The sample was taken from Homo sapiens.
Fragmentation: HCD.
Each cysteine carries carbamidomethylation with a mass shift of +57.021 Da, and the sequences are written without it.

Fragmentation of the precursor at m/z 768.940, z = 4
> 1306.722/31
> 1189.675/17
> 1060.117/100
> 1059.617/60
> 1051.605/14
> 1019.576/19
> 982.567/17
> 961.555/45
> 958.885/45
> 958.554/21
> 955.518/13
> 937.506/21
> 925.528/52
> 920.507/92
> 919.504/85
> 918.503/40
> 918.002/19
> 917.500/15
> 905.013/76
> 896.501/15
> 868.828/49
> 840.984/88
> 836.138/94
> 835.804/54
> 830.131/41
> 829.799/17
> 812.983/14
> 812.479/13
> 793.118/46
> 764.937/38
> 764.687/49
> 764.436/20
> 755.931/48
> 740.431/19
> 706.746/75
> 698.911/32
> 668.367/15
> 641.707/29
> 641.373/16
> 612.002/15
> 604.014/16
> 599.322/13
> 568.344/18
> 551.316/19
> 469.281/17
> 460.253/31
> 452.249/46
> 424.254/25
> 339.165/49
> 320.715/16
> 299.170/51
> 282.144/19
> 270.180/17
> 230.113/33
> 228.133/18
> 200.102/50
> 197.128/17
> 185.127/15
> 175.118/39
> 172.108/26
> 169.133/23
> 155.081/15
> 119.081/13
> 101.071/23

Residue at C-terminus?
Arginine (R).

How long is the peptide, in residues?
29 residues.

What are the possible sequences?
* QAVGLVQGTTPVLQGLNGAVFRPEVPLRR (prob. 99%)

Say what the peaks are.
y1 at 175.118; y5++ at 320.715; y12++ at 698.911; y13++ at 755.931; y14++ at 812.479; y15++ at 840.984; y16++ at 905.013; y17++ at 961.555; y17+++ at 641.373; y19++ at 1059.617; y19+++ at 706.746; y20+++ at 740.431; y22+++ at 793.118; y23+++ at 835.804; y24+++ at 868.828; y26+++ at 925.528; y27+++ at 958.554; b2 at 200.102; b3 at 299.170; b6 at 568.344; b10 at 955.518; y16-NH3++ at 896.501; b3-NH3 at 282.144; b4-NH3 at 339.165; b5-NH3 at 452.249; b6-NH3 at 551.316; b10-H2O at 937.506; a1 at 101.071; a2 at 172.108; prec-H2O++++ at 764.436; prec-NH3++++ at 764.687; PV-CO internal at 169.133; PV internal at 197.128; VQ internal at 228.133; VGL internal at 270.180; y17+++ 13C at 641.707; prec-NH3++++ 13C at 764.937; y14++ 13C at 812.983; y23+++ 13C at 836.138; y27+++ 13C at 958.885; y19++ 13C at 1060.117